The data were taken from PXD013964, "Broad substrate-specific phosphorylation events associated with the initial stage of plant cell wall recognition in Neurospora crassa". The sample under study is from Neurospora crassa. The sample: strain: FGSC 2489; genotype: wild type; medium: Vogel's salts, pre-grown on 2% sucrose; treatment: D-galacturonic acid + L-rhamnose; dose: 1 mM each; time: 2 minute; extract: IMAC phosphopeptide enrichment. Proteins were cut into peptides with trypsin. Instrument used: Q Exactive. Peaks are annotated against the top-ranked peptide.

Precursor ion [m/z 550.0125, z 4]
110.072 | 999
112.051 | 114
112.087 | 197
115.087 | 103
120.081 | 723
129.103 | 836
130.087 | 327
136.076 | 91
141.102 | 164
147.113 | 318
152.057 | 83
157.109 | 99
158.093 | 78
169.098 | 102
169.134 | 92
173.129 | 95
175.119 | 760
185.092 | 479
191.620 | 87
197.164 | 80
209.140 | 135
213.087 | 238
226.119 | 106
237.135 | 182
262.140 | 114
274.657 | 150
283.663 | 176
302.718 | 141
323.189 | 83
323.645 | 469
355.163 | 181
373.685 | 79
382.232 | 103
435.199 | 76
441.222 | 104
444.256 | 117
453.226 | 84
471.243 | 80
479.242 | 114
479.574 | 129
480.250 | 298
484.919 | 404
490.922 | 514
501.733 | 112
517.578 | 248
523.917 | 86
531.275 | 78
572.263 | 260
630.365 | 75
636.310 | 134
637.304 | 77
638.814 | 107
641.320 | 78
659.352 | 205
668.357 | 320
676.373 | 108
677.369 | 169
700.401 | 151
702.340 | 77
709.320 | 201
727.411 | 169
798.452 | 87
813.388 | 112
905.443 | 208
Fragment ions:
ion	m/z
y1	147.113
y2	262.140
y7	702.340
y9²⁺	480.250
y12²⁺	638.814
b5	637.304
y1-H2O	129.103
y1-NH3	130.087
y9-H2O²⁺	471.243
b6-H3PO4	676.373
imm(H)	110.072
imm(R-NH3)	112.087
imm(F)	120.081
Best match: KLS[+79.9663]IDHFTTDTRPNGTADK
P(correct): 80%
Not ruled out: KLSIDHFT[+79.9663]TDTRPNGTADK (confidence 5%)
Positional isomers that this scan does not fully resolve.
Species: Neurospora crassa | Neutral mass: 2196.021 Da